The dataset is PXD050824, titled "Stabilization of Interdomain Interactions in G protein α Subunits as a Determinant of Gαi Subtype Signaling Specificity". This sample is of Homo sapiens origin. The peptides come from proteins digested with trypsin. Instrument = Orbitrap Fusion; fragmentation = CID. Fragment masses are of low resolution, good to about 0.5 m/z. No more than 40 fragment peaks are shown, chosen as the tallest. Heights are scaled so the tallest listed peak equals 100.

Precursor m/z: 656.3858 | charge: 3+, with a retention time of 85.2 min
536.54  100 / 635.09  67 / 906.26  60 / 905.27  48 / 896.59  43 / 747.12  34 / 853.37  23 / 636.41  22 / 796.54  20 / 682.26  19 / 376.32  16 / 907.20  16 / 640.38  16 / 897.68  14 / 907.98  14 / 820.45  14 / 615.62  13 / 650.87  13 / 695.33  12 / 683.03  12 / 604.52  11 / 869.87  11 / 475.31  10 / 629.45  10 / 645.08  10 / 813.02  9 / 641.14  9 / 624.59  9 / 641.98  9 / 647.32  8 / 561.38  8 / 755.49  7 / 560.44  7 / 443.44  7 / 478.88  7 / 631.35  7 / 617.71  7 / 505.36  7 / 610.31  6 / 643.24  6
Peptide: (tmt)-LK(tmt)GQADYEEVK(tmt) (confidence 99%)
Modifications: a TMT 6/10/11-plex tag on the N-terminus, a TMT 6/10/11-plex tag on K2 and a TMT 6/10/11-plex tag on K11
Elemental formula: C80[13C]12H150N17[15N]3O26
Calculated mass: 1966.1344 Da
Precursor mass error: +0.6 ppm
Intensity explained: 37%
Backbone bonds with an ion: 7 of 10
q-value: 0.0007
From protein: Homeobox protein cut-like 1 (CUX1, P39880)
Location: 345-355
Organism: Homo sapiens
Residues the ladder does not order: K2-Q4, Y7-E8
Fragment matches: 536.54 -> b6++ | 896.59 -> y5 | 747.12 -> b9++ | 796.54 -> b10++ | 376.32 -> y1 | 897.68 -> y5 M+1 | 604.52 -> y3 | 475.31 -> y2 | 813.02 -> y10++ | 443.44 -> b4++ | 478.88 -> b5++